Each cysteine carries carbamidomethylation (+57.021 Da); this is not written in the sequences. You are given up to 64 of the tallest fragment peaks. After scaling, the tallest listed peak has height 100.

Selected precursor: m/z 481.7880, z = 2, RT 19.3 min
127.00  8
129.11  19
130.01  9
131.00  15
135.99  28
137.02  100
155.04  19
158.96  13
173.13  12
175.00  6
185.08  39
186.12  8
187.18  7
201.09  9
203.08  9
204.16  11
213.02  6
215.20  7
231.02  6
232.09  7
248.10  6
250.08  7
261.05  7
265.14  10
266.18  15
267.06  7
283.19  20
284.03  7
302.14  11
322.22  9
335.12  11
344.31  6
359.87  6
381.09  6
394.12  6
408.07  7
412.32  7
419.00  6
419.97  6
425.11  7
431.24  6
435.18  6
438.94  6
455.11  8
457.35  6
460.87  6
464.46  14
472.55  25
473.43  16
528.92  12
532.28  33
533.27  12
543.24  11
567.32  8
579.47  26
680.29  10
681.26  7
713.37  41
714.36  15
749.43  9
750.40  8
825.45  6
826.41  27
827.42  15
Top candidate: K(+8)LGIMEQK(+8)
Posterior probability: 99%
Competing matches: nothing close
Mods: a heavy SILAC label on K1 and a heavy SILAC label on K8; Theoretical neutral mass: 961.5601 Da; Share of listed intensity explained: 37%; Observed mass: 961.561 Da; Order taken from the database: G3-I4
What each peak is:
127.00  8 <?>
129.11  19 <?>
130.01  9 <?>
131.00  15 <?>
135.99  28 <?>
137.02  100 <y1-H2O>
155.04  19 <y1>
158.96  13 <?>
173.13  12 <?>
175.00  6 <?>
185.08  39 <?>
186.12  8 <?>
187.18  7 <?>
201.09  9 <?>
203.08  9 <?>
204.16  11 <?>
213.02  6 <?>
215.20  7 <?>
231.02  6 <?>
232.09  7 <b2-H2O>
248.10  6 <?>
250.08  7 <b2>
261.05  7 <?>
265.14  10 <y2-H2O>
266.18  15 <y2-NH3>
267.06  7 <?>
283.19  20 <y2>
284.03  7 <?>
302.14  11 <?>
322.22  9 <?>
335.12  11 <?>
344.31  6 <?>
359.87  6 <?>
381.09  6 <?>
394.12  6 <y3-H2O>
408.07  7 <?>
412.32  7 <y3>
419.00  6 <?>
419.97  6 <?>
425.11  7 <?>
431.24  6 <?>
435.18  6 <?>
438.94  6 <?>
455.11  8 <?>
457.35  6 <?>
460.87  6 <?>
464.46  14 <?>
472.55  25 <?>
473.43  16 <?>
528.92  12 <?>
532.28  33 <?>
533.27  12 <?>
543.24  11 <y4>
567.32  8 <?>
579.47  26 <?>
680.29  10 <b6>
681.26  7 <?>
713.37  41 <y6>
714.36  15 <y6 iso1>
749.43  9 <?>
750.40  8 <?>
825.45  6 <?>
826.41  27 <y7>
827.42  15 <y7 iso1>

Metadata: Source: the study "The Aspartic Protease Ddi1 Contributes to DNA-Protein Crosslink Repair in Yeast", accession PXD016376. Sample: Saccharomyces cerevisiae. Experimental condition: material: chromatin fraction. Digestion of the proteins employed trypsin. Instrument: Orbitrap Fusion, HCD. Fragment tolerance: 0.5 m/z.